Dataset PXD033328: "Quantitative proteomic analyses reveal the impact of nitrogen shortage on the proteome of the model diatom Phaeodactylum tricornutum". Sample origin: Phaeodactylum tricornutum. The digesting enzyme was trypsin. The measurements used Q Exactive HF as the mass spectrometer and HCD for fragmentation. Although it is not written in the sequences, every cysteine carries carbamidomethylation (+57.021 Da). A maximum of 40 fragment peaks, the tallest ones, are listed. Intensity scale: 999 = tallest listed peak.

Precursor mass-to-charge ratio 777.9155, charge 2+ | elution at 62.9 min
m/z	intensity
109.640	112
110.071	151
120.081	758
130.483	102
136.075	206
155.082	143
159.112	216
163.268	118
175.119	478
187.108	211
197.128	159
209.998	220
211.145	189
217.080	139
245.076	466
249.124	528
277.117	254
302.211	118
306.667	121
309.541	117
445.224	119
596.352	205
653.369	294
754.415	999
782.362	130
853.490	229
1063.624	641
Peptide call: FETNPLVTGPPNIR (prob. 99%)
Mods: none
Formula: C70H111N19O21
Source protein: GAF domain-containing protein (PHATRDRAFT_10742, B7FU53)
Position in protein: 94-107
Protein's organism: Phaeodactylum tricornutum
Residues the ladder does not order: F1-E2, T3-N4, P5-L6, P10-I13
Explained peaks: 175.119 y1 +R, 596.352 y5, 653.369 y6 +G, 754.415 y7 +T, 853.490 y8 +V, 1063.624 y10 +PL, 277.117 b2 +FE, 249.124 a2, 155.082 internal GP, 211.145 internal PL, 120.081 F immonium